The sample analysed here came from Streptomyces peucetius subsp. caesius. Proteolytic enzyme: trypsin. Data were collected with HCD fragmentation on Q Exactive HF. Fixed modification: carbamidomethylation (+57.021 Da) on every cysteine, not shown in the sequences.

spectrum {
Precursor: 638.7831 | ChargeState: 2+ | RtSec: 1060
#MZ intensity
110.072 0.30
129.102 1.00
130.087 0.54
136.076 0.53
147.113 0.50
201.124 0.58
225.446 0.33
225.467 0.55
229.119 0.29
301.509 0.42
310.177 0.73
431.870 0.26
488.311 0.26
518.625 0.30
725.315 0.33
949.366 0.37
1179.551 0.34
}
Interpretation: EVAHDHYDYK (prob. 0.90)
Modified residues: none; Error: -0.3 ppm; Backbone bonds with an ion: 4 of 9; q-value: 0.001; Protein's organism: Streptomyces peucetius; Order not fixed by the main ion series: E1-V2, A3-D5, H6-D8
Assigned peaks:
| m/z | ion |
|---|---|
| 110.07 | imm(H) |
| 129.10 | y1-H2O |
| 130.09 | y1-NH3 |
| 136.08 | imm(Y) |
| 147.11 | y1 |
| 201.12 | a2 |
| 229.12 | b2 |
| 310.18 | y2 |
| 725.32 | y5 |
| 949.37 | b8-H2O |